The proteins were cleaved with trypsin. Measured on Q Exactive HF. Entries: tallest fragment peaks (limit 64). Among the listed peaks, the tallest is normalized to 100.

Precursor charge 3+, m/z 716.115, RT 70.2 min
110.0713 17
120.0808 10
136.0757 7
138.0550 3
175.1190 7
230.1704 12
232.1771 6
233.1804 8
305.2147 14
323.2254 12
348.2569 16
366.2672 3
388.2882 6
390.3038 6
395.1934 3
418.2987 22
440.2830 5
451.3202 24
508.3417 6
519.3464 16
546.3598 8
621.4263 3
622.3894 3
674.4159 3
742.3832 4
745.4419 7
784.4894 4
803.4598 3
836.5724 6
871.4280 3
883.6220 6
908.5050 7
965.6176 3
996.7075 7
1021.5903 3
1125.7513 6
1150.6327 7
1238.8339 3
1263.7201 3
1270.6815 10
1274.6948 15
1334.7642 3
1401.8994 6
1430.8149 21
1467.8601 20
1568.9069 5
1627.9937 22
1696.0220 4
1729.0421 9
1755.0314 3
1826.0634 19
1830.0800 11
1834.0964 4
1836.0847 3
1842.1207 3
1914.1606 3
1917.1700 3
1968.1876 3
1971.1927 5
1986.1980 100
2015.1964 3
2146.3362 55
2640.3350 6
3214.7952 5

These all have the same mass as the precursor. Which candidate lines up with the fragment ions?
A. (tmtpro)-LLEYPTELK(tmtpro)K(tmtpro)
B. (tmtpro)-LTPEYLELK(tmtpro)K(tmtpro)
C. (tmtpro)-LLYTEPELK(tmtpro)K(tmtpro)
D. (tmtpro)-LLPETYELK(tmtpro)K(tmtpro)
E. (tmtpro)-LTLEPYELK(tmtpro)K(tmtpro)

B, sequence (tmtpro)-LTPEYLELK(tmtpro)K(tmtpro).

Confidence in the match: very high, 99%
Ions assigned:
451.3202: y1
883.6220: y2
996.7075: y3
1125.7513: y4
1238.8339: y5
1401.8994: y6
1627.9937: y8
1729.0421: y9
418.2987: b1
519.3464: b2
745.4419: b4
908.5050: b5
1021.5903: b6
1150.6327: b7
1263.7201: b8
1696.0220: b9
390.3038: a1
2146.3362: prec
136.0757: imm(Y)
305.2147: tag ion